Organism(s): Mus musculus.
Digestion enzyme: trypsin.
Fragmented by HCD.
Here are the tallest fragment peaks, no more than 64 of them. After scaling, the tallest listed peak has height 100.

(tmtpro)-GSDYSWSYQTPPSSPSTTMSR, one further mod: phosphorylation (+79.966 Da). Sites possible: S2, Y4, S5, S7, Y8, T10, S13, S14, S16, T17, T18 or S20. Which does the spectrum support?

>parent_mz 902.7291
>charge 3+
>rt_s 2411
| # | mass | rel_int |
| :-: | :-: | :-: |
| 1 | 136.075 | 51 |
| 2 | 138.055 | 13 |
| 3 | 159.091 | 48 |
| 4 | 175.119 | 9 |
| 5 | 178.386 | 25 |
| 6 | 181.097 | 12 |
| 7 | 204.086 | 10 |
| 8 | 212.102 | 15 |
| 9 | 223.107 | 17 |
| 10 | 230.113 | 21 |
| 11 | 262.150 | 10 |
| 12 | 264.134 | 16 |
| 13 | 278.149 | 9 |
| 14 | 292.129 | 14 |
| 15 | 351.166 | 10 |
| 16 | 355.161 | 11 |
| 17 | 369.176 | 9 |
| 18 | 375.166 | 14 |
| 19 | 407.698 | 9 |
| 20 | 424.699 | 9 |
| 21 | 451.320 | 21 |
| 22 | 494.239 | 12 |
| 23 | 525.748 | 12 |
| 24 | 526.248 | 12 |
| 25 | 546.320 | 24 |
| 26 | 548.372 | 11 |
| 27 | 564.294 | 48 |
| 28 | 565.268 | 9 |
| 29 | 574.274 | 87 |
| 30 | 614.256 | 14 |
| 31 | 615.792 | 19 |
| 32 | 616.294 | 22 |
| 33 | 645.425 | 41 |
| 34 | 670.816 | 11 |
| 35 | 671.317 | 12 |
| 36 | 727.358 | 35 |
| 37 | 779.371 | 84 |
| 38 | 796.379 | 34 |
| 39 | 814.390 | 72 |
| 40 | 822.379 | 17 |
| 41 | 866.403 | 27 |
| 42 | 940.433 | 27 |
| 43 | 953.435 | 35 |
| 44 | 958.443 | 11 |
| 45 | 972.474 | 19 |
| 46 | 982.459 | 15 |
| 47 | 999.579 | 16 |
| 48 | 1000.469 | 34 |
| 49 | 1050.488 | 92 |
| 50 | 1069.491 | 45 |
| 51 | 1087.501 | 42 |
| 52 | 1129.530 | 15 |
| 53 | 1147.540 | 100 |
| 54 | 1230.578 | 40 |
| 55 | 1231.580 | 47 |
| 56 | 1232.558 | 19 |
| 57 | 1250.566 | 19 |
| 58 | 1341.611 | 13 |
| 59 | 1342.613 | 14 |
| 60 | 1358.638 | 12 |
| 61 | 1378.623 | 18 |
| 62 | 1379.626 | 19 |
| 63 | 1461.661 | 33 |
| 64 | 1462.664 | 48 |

The site is T10, and the peptide is written (tmtpro)-GSDYSWSYQT(ph)PPSSPSTTMSR. It is T10, and not Y8, that fits b8 at 1250.566 and b9 at 1378.623. For b7 at 1087.501, b8 at 1250.566 and b9 at 1378.623, T10 gives a match and placement on S7 gives none. The ions y11²⁺ at 574.274, y10 at 1050.488 and y11 at 1147.540 fit T10 and not S13.

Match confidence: secure, 99%
Peak labels:
| m/z | ion |
|---|---|
| 136.075 | Imm-Y |
| 159.091 | Imm-W |
| 175.119 | y1 |
| 262.150 | y2 |
| 264.134 | int(YQ-CO) |
| 292.129 | int(YQ) |
| 369.176 | int(PPSS) |
| 424.699 | y8-H2O²⁺ |
| 494.239 | y4 |
| 525.748 | y10²⁺ |
| 526.248 | y10²⁺ iso1 |
| 564.294 | b3 |
| 565.268 | y11-H2O²⁺ |
| 574.274 | y11²⁺ |
| 615.792 | y12-H3PO4²⁺ |
| 616.294 | y12-H3PO4²⁺ iso1 |
| 727.358 | b4 |
| 779.371 | y7 |
| 796.379 | b5-H2O |
| 814.390 | b5 |
| 866.403 | y8 |
| 953.435 | y9 |
| 972.474 | a6 |
| 982.459 | b6-H2O |
| 1000.469 | b6 |
| 1050.488 | y10 |
| 1069.491 | b7-H2O |
| 1087.501 | b7 |
| 1129.530 | y11-H2O |
| 1147.540 | y11 |
| 1230.578 | y12-H3PO4 |
| 1231.580 | y12-H3PO4 iso1 |
| 1232.558 | b8-H2O |
| 1250.566 | b8 |
| 1358.638 | y13-H3PO4 |
| 1378.623 | b9 |
| 1379.626 | b9 iso1 |
| 1461.661 | b10-H3PO4 |
| 1462.664 | b10-H3PO4 iso1 |